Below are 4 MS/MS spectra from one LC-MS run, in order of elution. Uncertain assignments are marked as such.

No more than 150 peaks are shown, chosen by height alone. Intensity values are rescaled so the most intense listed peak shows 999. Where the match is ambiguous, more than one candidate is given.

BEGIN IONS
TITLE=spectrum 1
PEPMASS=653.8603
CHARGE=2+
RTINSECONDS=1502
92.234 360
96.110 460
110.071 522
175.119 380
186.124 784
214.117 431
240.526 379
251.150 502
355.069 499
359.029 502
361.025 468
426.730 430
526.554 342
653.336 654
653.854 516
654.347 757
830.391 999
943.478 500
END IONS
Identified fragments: 175.119 y1 +R, 830.391 y7, 943.478 y8 +L, 110.071 imm. H
Sequence: LIHLAPEETQR
Reliability: 0.70
Measured neutral mass: 1305.706 Da

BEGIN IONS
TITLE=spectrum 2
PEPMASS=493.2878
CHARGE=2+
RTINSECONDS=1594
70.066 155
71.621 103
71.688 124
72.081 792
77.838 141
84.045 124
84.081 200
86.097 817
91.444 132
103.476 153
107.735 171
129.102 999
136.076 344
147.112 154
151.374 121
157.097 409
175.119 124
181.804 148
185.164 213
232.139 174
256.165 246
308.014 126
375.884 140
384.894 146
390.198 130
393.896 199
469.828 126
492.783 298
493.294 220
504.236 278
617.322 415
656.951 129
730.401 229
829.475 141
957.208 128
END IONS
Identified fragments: none made
Sequence: no peptide assigned
Measured neutral mass: 984.561 Da

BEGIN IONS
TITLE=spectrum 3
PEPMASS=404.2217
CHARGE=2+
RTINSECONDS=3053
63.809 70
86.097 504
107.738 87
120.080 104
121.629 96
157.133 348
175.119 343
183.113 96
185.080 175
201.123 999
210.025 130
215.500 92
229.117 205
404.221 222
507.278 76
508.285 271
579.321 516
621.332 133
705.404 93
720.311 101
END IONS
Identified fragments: 175.119 y1 +R, 508.285 y4 +SFV, 579.321 y5 +A, 229.117 b2 +DL, 201.123 a2, 404.221 prec++, 86.097 imm. L/I, 120.080 imm. F
Sequence: DLASFVR
Reliability: 0.55
Measured neutral mass: 806.429 Da

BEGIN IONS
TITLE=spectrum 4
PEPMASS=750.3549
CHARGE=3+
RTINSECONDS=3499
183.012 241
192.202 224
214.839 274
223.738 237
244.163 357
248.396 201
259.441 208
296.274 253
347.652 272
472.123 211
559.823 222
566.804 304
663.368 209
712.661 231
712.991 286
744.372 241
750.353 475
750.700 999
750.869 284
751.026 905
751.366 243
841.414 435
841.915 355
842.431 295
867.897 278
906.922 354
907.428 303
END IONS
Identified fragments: none made
Sequence: unidentified
Measured neutral mass: 2248.043 Da

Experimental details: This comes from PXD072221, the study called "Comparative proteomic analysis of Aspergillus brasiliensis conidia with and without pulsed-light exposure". Species sampled: Aspergillus brasiliensis CBS 101740. Shotgun proteomics compared Aspergillus brasiliensis conidia exposed to a high-fluence pulsed-light treatment (xenon lamp) with untreated conidia, to assess molecular alterations such as oxidative damage. Four biological replicates per condition, label-free. Sample conditions: strain: CBS 101740; material: conidia; treatment: pulsed light; dose: 1.24 J/cm2. Proteolysis was carried out with trypsin. Recorded on Q Exactive HF.